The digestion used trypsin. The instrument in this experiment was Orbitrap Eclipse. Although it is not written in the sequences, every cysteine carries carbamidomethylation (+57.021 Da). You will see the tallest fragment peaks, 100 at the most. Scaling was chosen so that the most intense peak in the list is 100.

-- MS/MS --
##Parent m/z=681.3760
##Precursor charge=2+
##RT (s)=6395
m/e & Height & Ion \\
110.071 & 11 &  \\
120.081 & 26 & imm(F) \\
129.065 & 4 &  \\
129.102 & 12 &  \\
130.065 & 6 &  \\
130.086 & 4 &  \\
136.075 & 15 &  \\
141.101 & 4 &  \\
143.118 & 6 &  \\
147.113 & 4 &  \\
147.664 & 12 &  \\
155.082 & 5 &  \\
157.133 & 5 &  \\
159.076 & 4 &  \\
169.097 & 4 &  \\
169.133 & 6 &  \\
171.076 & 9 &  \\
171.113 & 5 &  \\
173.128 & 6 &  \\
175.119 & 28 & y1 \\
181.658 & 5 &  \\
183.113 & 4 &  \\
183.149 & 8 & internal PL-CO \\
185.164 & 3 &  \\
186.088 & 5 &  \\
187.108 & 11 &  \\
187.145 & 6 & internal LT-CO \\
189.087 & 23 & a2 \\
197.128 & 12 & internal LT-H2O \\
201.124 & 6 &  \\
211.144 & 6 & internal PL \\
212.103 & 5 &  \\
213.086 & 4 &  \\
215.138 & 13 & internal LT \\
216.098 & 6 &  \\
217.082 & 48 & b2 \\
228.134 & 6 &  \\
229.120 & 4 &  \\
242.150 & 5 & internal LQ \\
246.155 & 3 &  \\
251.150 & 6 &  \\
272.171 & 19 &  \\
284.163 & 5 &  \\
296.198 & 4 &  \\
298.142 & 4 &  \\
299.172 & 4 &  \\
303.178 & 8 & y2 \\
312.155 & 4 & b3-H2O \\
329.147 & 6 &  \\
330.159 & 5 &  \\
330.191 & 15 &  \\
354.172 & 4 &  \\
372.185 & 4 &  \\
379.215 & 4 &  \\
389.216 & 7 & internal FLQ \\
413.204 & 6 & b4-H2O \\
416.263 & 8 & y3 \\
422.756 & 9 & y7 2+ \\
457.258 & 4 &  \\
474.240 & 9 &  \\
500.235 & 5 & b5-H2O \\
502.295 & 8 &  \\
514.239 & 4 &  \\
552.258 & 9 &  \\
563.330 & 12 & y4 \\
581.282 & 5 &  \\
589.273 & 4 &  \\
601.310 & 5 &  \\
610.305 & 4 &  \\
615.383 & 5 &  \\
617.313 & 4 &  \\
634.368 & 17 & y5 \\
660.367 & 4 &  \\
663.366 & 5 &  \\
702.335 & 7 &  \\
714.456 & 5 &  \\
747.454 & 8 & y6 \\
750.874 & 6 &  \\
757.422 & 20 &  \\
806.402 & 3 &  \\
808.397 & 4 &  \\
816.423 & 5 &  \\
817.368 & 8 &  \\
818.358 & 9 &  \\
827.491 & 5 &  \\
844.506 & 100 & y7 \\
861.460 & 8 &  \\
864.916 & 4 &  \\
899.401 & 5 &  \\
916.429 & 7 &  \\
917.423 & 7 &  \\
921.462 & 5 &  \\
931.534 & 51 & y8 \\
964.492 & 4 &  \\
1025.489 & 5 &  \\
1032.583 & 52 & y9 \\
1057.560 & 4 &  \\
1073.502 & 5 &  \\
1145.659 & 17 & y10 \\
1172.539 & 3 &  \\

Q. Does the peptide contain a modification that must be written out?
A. Modifications to report: none.

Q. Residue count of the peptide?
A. 12 amino acid residues.

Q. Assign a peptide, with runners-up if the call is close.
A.
1. SELTSPLAFLQR, very strong, 99%

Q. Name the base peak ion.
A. Assignment for m/z 844.506: y7, i.e. the last 7 residues (PLAFLQR), charge 1+.

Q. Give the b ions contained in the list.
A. b2.

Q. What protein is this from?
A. Putative fatty-acid--CoA ligase FadD21 (fadD21, P9WQ49), residues 238 to 249.